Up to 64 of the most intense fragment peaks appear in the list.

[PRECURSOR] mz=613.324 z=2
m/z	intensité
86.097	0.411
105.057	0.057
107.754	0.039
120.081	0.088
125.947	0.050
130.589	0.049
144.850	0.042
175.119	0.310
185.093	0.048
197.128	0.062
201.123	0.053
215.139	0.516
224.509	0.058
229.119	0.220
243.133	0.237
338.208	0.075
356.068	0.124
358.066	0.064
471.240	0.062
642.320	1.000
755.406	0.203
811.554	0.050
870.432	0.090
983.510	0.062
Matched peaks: y6 = 642.320 | a2 = 215.139 | L/I immonium = 86.097 | y1 = 175.119 | b2 = 243.133 | internal-LD = 229.119 | y7 = 755.406 | y8 = 870.432 | b3-H2O = 338.208 | y9 = 983.510 | b4 = 471.240 | internal-LD-CO = 201.123 | internal-PS = 185.093
Matches:
- EILDLPSPADR, 99%
Modifications: none; Monoisotopic mass: 1224.6350 Da; Intensity explained: 83%; Cleavages seen: 5 of 10

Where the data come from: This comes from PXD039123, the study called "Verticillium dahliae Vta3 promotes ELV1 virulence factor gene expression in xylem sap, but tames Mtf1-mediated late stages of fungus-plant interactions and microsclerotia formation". In terms of species, the sample is from Verticillium dahliae JR2. Conditions of this sample: strain: JR2; material: mycelium; medium: potato dextrose medium; time: 5 days growth; extract: GFP-Trap pull-down eluate. The proteins were cleaved with trypsin. Spectrometer: Q Exactive HF. These are deconvoluted peaks, so an ion of higher charge, the precursor included, can appear at its 1+ m/z.